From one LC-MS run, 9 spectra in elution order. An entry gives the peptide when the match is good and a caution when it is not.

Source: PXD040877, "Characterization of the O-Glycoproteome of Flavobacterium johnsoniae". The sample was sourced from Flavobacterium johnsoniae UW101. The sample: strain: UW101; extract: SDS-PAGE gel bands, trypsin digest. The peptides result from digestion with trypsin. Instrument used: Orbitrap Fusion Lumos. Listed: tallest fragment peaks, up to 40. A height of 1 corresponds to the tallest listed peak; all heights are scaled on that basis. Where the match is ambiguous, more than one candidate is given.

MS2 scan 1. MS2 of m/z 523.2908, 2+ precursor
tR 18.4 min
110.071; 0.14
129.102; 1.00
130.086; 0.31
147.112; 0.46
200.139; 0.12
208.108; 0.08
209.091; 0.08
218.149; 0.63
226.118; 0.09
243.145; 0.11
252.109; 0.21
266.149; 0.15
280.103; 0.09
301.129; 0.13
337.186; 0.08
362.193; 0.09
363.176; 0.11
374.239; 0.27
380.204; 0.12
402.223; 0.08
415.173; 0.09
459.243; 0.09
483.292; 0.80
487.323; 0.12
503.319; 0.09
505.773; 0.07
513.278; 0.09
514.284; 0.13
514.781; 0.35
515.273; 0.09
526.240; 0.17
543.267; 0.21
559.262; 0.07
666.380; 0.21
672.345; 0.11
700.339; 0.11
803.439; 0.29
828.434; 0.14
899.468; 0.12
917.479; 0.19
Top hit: none found

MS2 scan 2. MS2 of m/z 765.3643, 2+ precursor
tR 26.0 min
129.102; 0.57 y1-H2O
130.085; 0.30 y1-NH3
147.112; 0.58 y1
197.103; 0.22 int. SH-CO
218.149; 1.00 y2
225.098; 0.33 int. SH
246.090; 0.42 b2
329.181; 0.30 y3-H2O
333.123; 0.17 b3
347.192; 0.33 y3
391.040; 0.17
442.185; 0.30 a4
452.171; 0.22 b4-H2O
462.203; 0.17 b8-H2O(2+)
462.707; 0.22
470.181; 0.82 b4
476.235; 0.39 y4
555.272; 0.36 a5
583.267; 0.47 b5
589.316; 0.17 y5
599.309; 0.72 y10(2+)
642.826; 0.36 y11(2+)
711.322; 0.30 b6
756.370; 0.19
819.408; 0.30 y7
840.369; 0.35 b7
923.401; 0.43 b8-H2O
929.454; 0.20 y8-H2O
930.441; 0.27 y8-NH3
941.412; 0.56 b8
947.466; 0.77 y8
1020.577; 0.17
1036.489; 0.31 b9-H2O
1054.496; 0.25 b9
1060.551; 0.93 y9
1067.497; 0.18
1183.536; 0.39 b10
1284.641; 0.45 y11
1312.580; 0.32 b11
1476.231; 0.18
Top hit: (carb)-AMSHIQETIEEAK
Assignment confidence: 85%
Close rivals: none of these 15%
Elemental formula: C63H104N18O24S | Calculated monoisotopic mass: 1528.7192 Da | Order not fixed by the main ion series: A1-M2

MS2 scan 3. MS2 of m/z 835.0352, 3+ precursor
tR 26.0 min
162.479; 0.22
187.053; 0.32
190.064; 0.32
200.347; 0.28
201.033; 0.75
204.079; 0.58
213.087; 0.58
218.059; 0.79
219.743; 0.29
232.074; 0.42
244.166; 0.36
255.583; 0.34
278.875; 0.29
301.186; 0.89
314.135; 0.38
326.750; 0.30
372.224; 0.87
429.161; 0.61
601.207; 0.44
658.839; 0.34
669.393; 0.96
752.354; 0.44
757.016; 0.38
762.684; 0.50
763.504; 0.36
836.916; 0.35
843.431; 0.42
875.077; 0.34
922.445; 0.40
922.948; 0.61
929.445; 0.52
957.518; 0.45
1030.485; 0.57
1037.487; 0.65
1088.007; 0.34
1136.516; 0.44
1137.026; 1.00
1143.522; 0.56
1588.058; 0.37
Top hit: unassigned

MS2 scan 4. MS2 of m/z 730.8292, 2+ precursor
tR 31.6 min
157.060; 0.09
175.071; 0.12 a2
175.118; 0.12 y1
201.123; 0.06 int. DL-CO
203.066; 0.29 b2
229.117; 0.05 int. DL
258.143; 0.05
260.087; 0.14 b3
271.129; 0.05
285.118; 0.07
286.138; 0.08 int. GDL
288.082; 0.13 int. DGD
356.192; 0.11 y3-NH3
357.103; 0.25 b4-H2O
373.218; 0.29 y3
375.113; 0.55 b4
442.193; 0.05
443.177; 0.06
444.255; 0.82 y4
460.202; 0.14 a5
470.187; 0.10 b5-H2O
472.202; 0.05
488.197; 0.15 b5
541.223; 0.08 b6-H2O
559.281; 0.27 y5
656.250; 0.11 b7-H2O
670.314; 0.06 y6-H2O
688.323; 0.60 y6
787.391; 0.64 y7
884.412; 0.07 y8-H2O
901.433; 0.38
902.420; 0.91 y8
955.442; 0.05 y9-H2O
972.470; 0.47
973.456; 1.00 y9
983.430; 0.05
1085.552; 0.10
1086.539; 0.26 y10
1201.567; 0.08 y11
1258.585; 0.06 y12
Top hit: SDGDLAN(deam)VEDAPTR
Assignment confidence: 98%
Close rivals: none close
Elemental formula: C58H93N17O27 | Calculated monoisotopic mass: 1459.6427 Da | Order not fixed by the main ion series: S1-D2, P12-T13

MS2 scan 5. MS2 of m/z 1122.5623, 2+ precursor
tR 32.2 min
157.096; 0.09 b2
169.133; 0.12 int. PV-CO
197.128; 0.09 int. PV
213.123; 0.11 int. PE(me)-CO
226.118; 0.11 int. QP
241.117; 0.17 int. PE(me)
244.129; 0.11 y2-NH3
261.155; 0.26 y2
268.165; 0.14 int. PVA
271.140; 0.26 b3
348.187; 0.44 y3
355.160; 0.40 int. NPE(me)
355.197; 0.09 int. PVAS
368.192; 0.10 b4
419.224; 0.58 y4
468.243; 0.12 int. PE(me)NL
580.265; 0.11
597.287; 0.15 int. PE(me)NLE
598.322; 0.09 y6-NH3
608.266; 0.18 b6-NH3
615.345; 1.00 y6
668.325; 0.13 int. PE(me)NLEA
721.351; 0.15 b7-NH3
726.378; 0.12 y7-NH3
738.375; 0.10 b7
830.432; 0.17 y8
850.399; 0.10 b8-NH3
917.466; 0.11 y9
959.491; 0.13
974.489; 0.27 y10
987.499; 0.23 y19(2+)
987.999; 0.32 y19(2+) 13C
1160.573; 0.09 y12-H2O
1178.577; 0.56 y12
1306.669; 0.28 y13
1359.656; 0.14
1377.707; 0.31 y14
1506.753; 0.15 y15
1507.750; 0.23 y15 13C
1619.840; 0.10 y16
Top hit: GVNPE(me)NLEAKGFGSSQPVASNK
Assignment confidence: 85%
Close rivals: none of these 15%
Elemental formula: C96H154N28O34 | Calculated monoisotopic mass: 2243.1182 Da | Order not fixed by the main ion series: G1-V2, E5-N6, G11-F12, S15-Q16, P17-V18, N21-K22

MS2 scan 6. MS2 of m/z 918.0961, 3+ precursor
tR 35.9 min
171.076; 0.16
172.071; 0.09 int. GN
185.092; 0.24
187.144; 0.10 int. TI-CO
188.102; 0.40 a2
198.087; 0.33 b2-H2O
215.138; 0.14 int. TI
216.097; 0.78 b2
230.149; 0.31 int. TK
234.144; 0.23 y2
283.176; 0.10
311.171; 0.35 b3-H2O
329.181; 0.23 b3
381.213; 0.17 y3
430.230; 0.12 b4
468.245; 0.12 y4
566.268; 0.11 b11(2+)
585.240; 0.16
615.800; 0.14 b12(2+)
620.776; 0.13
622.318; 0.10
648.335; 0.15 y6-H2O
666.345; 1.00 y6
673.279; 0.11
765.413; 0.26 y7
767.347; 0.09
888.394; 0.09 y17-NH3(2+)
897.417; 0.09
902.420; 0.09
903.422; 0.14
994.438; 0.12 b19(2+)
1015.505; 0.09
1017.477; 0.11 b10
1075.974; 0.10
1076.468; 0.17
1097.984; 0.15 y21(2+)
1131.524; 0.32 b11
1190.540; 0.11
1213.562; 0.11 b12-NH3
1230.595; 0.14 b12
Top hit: NTITKTDADGNVISTTTTDVPTSFSK with a calcium ion in place of two protons (+37.947 Da) (unlocalised)
Assignment confidence: 40%
Close rivals: none of these 60%

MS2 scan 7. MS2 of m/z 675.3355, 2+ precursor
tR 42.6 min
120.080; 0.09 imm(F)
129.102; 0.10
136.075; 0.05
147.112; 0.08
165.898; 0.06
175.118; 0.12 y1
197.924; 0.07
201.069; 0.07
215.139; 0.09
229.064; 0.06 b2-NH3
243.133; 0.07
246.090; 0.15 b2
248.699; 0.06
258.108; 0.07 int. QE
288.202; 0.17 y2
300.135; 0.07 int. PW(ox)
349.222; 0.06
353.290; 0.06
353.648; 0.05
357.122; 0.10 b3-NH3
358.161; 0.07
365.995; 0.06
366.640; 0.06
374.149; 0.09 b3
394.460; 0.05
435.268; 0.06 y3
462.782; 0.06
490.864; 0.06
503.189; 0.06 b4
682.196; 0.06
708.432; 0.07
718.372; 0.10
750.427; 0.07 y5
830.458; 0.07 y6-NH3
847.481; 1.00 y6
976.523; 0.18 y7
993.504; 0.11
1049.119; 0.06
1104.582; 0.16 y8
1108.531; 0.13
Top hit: MNQEPW(ox)LFLR
Assignment confidence: 70%
Close rivals: none of these 30%

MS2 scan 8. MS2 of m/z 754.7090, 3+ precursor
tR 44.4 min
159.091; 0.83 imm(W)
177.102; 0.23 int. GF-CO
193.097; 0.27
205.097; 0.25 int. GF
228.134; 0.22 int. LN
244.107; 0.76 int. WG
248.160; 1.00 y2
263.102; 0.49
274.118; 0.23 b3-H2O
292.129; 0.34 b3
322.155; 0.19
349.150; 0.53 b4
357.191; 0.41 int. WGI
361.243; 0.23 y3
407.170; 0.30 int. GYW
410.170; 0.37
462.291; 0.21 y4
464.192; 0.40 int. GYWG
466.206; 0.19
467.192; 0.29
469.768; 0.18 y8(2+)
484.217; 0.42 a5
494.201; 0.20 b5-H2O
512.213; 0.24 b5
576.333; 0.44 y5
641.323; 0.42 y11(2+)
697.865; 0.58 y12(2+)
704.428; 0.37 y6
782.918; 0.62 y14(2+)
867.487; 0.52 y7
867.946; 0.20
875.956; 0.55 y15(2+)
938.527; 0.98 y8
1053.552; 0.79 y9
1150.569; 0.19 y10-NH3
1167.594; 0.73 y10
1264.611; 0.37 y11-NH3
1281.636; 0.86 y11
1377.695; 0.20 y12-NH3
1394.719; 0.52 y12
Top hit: SGFGYWGILNNN(deam)AYKNTITK
Assignment confidence: 98%
Close rivals: none close
Elemental formula: C104H152N26O31 | Calculated monoisotopic mass: 2261.1117 Da | Order not fixed by the main ion series: S1-F3, G7-I8, T19-K20

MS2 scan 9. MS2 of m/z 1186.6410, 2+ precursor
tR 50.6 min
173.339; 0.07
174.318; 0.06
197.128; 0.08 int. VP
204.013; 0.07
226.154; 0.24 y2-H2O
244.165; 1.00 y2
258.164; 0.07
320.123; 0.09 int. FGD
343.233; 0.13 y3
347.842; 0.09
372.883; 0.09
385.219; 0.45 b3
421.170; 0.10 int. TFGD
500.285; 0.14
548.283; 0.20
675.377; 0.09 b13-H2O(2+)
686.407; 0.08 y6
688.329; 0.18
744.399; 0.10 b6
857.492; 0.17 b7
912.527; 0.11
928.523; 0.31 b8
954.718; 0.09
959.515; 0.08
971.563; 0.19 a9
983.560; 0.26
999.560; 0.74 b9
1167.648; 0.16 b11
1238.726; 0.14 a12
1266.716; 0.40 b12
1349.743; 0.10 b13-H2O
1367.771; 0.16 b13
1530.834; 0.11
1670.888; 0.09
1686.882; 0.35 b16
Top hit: RLDFP(ox)VLAAPAVTFGDITEVPK
Assignment confidence: 40%
Close rivals: none of these 60%